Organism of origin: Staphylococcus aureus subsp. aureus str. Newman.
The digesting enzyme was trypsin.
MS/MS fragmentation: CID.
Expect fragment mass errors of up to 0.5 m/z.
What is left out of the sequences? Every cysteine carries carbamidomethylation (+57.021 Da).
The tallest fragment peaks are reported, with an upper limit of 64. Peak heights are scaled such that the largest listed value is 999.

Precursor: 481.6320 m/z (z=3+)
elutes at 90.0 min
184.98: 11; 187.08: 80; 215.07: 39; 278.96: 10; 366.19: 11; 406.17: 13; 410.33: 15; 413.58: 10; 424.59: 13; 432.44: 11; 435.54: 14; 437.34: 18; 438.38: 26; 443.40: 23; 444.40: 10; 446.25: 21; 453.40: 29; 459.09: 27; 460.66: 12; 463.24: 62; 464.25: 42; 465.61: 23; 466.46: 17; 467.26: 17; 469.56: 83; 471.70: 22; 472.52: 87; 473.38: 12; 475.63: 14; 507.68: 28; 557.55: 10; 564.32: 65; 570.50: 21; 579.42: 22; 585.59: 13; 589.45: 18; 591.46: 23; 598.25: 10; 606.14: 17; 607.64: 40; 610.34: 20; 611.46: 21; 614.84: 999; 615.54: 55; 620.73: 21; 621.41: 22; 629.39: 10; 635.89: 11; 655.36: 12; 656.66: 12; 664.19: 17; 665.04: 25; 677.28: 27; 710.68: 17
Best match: DVTIEAVK(+8.01)PLLTK(+8.01) - secure, 99%
PTMs: a heavy SILAC label on K8 and a heavy SILAC label on K13
Elemental formula: C53[13C]12H115N11[15N]4O20
Calculated mass: 1441.8727 Da
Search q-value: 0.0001
From protein: Molybdenum cofactor biosynthesis protein B (moaB, P65406)
Residues: 88-100
Residues whose order the peaks leave open: D1-V2, I4-K8, P9-K13
Ions assigned: 614.84 (y11²⁺) | 472.52 (b9-H2O²⁺) | 187.08 (a2) | 564.32 (y10²⁺) | 215.07 (b2) | 579.42 (y5)